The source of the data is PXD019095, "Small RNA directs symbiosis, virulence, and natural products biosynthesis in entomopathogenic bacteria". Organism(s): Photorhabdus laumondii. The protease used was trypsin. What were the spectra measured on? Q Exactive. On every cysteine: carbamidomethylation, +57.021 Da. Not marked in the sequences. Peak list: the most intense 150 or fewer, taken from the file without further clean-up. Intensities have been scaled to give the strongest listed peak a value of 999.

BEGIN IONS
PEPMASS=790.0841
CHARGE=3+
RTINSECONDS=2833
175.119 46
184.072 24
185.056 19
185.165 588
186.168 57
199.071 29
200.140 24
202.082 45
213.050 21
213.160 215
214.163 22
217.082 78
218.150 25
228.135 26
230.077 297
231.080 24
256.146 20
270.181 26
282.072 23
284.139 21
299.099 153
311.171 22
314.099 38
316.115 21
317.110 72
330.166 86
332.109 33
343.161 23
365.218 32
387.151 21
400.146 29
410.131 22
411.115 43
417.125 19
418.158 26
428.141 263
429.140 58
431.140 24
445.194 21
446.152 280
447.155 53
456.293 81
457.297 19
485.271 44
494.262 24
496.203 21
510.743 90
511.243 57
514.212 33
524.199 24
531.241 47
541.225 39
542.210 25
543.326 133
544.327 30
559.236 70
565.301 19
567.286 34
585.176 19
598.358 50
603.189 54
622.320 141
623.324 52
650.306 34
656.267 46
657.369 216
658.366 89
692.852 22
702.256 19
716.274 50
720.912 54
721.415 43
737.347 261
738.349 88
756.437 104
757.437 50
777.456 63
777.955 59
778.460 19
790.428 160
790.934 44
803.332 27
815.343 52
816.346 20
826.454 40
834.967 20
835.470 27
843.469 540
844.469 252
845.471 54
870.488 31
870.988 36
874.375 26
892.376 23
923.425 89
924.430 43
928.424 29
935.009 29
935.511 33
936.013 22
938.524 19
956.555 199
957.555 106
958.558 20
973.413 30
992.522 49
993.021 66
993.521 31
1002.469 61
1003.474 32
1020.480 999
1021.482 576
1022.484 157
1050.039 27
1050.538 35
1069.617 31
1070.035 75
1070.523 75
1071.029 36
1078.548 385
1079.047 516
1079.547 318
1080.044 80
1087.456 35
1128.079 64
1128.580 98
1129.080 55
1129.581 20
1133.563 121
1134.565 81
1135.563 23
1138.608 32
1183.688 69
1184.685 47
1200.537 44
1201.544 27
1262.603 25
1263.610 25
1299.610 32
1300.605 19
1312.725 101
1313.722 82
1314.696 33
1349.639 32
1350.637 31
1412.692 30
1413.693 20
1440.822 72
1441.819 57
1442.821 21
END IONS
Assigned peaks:
- y1, 175.119
- y4, 456.293
- y5, 543.326
- y6, 657.369
- y7, 756.437
- y8, 843.469
- y9, 956.555
- y11, 1183.688
- y12, 1312.725
- y13, 1440.822
- y13²⁺, 720.912
- y14²⁺, 777.456
- y15²⁺, 834.967
- y16²⁺, 870.488
- y17²⁺, 935.009
- y18²⁺, 992.522
- y19²⁺, 1050.039
- y20²⁺, 1078.548
- y21²⁺, 1128.079
- b2, 213.160
- b3, 270.181
- b8, 815.343
- b9, 928.424
- b12, 1299.610
- b12²⁺, 650.306
- b13, 1412.692
- y20-NH3²⁺, 1070.035
- a2, 185.165
- int. NS-H2O, 184.072
- int. NL-CO, 200.140
- int. NS, 202.082
- int. NL, 228.135
- int. DEA, 316.115
- int. VGDD, 387.151
- int. GDDE, 417.125
- int. DDEA, 431.140
- int. IKEN, 485.271
- a2 isotope, 186.168
- b2 isotope, 214.163
- y4 isotope, 457.297
- y5 isotope, 544.327
- y6 isotope, 658.366
- y13²⁺ isotope, 721.415
- y7 isotope, 757.437
- y14²⁺ isotope, 777.955
- y14²⁺ 2nd isotope, 778.460
- b8 isotope, 816.346
- y15²⁺ isotope, 835.470
- y8 isotope, 844.469
- y8 2nd isotope, 845.471
- y16²⁺ isotope, 870.988
- y17²⁺ isotope, 935.511
- y17²⁺ 2nd isotope, 936.013
- y9 isotope, 957.555
- y9 2nd isotope, 958.558
- y18²⁺ isotope, 993.021
- y18²⁺ 2nd isotope, 993.521
- y19²⁺ isotope, 1050.538
- y20-NH3²⁺ isotope, 1070.523
- y20-NH3²⁺ 2nd isotope, 1071.029
- y20²⁺ isotope, 1079.047
- y20²⁺ 2nd isotope, 1079.547
- y20²⁺ 3rd isotope, 1080.044
- y21²⁺ isotope, 1128.580
- y21²⁺ 2nd isotope, 1129.080
- y21²⁺ 3rd isotope, 1129.581
- y11 isotope, 1184.685
- b12 isotope, 1300.605
- y12 isotope, 1313.722
- b13 isotope, 1413.693
- y13 isotope, 1441.819
- y13 2nd isotope, 1442.821
Proposed sequence: IVGDDEADIKENLISVNSPIAR (prob. 99%)
Mass error: +1.0 ppm
Intensity explained: 51%
Bond coverage: 19 of 21
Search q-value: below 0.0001
Species: Photorhabdus laumondii
Precursor neutral mass: 2367.230 Da